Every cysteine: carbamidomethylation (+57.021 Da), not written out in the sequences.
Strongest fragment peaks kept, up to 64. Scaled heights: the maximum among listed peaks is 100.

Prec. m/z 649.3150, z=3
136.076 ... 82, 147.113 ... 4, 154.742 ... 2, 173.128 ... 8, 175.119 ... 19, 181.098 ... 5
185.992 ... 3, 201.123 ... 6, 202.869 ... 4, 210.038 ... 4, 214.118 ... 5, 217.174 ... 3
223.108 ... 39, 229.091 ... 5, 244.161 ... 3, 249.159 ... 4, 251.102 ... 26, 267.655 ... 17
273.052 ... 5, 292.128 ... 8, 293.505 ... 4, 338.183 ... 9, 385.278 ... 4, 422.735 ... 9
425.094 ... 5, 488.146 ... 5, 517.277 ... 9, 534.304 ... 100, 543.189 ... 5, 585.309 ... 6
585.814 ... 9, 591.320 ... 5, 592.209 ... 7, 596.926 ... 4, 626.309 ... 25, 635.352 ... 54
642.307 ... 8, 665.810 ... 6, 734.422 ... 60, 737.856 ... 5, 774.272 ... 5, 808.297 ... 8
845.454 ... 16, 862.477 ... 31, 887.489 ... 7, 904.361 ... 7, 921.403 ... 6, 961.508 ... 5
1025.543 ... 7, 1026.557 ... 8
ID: SYVN(deam)NNDIYQVTPVYR
Confidence: 35%
Not ruled out: SYVNN(deam)NDIYQVTPVYR (prob. 35%); SYVNNN(deam)DIYQVTPVYR (prob. 30%)
These differ only in where the modification sits.
Source protein: Tubulointerstitial nephritis antigen-like (TINAGL1, Q9GZM7)
Residues: 330-345
Organism: Homo sapiens
Assigned peaks for the first candidate: 534.304 is y4, 136.076 is immonium Y, 734.422 is y6, 635.352 is y5, 223.108 is a2, 862.477 is y7, 251.102 is b2, 175.119 is y1, 267.655 is y4(2+), 845.454 is y7-NH3, 338.183 is y2, 422.735 is y7-H2O(2+), 517.277 is y4-NH3, 292.128 is YQ internal, 173.128 is VT-CO internal, 904.361 is b8-NH3, 1025.543 is y8, 201.123 is VT internal, 921.403 is b8, 229.091 is NN internal

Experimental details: The sample originates from Homo sapiens. Fragmentation technique: HCD.